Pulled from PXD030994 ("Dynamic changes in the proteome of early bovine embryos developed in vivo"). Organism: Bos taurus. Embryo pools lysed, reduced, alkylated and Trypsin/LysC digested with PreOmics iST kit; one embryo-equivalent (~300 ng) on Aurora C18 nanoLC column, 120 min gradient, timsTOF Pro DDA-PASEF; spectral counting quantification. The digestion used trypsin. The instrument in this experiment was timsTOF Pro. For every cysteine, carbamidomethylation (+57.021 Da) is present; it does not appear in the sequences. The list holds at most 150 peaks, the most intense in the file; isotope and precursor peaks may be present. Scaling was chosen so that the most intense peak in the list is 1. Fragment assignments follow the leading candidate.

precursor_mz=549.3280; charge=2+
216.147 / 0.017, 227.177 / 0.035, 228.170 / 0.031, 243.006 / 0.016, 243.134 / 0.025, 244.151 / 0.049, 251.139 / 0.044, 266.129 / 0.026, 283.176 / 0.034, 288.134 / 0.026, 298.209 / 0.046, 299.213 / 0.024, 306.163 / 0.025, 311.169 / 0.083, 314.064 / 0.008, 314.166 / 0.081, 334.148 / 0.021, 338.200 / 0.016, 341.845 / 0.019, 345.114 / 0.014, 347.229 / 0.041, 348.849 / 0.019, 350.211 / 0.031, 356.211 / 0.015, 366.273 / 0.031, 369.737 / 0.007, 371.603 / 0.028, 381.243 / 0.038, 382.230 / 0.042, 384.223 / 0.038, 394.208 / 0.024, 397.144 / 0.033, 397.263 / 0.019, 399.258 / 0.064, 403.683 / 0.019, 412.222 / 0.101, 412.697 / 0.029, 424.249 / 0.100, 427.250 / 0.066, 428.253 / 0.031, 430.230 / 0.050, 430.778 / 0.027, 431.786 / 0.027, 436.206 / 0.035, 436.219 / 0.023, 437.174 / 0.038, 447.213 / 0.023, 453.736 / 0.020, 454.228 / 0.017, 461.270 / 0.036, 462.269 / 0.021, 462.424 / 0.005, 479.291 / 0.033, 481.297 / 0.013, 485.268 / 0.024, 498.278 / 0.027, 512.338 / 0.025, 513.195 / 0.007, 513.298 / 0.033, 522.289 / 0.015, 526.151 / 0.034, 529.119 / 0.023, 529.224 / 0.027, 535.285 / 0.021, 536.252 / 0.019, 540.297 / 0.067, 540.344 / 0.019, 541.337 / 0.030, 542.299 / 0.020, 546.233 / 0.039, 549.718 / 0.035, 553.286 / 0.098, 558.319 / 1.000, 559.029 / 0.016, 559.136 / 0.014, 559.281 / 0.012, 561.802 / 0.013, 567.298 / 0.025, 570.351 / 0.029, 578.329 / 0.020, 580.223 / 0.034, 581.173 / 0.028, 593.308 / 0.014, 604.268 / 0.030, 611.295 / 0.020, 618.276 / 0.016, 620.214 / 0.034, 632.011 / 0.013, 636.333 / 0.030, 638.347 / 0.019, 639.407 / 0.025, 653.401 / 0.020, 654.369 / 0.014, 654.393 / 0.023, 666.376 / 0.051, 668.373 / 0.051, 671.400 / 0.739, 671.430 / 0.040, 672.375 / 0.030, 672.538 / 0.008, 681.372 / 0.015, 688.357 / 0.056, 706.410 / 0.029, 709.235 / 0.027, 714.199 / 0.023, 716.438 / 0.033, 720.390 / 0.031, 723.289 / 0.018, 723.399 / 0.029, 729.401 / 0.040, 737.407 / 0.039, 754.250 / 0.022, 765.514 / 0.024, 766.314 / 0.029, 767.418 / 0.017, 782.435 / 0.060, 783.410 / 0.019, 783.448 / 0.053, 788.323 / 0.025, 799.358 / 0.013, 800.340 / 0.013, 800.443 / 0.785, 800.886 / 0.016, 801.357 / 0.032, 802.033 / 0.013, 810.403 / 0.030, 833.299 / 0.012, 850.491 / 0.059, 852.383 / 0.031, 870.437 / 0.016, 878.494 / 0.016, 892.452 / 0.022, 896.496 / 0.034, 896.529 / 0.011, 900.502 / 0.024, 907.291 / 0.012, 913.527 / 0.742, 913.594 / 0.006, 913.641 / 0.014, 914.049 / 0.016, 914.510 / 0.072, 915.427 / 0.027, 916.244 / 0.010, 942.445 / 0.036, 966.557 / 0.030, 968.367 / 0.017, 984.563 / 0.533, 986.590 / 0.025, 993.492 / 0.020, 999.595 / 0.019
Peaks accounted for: y(3) (347.229), y(4) (461.270), y(5) (558.319), y(6) (671.400), y(7) (800.443), y(8) (913.527), y(9) (984.563), b(3) (298.209), b(4) (427.250), b(5) (540.344), b(8) (850.491), y(6)-H2O (653.401), y(6)-NH3 (654.369), y(7)-H2O (782.435), y(7)-NH3 (783.410), y(8)-NH3 (896.496), y(9)-H2O (966.557), a(4) (399.258), a(5) (512.338), int. LE (243.134), int. PNV (311.169), int. ALE (314.166), int. LEL (356.211), int. LPNV (424.249), int. ELPN (454.228), b(4) isotope (428.253)
Best hit: LALELPNVTK
Conf.: 99%
PTMs: none; Chemical formula: C50H88N12O15; Precursor mass error: -7.1 ppm; Intensity explained: 58%; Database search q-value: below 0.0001; Source protein: Regulator of microtubule dynamics protein 3 (RMDN3, Q1JQC5); Location: 444-453; Protein's organism: Bos taurus; Observed mass: 1096.641 Da